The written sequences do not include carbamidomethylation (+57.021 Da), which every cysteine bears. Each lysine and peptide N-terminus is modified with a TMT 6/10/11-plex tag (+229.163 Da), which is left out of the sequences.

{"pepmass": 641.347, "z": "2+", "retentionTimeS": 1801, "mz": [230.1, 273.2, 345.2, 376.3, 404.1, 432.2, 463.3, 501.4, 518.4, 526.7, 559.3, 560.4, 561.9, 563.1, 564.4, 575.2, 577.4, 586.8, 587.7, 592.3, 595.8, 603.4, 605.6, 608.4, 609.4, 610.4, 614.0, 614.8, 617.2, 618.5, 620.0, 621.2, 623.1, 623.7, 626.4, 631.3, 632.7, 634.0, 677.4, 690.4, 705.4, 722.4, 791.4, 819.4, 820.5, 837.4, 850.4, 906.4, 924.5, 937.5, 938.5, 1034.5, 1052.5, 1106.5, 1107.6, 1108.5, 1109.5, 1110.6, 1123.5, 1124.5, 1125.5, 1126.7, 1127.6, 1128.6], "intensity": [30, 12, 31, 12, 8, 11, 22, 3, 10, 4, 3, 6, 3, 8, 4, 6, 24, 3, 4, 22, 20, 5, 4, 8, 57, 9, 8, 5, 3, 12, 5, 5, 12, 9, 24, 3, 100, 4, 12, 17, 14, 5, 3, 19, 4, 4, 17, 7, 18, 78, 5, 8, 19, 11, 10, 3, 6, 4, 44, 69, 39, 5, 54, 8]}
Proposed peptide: DSCLNSK - 0.99
Formula: C47[13C]8H94N12[15N]2O18S
Calculated mass: 1280.6800 Da
Bond coverage: 6 of 6
From protein: G2 and S phase-expressed protein 1 (GTSE1, Q9NYZ3)
Position in protein: 453-459
Protein's organism: Homo sapiens
Precursor neutral mass: 1280.679 Da
Residues whose order the peaks leave open: none
Labelled peaks: y1 (376.3), y2 (463.3), y3 (577.4), y4 (690.4), y5 (850.4), y6 (937.5), b1 (345.2), b2 (432.2), b3 (592.3), b4 (705.4), b5 (819.4), b6 (906.4), y3-H2O (559.3), y3-NH3 (560.4), a3 (564.4), a4 (677.4), a5 (791.4), precursor-H2O^2 (632.7), b5 13C (820.5), y6 13C (938.5)

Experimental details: Sample: Homo sapiens. Experimental condition: fraction: 17. The proteins underwent trypsin digestion. MS instrument: Orbitrap Fusion Lumos | fragmentation: CID. MS2 resolution: low (0.5 m/z tolerance).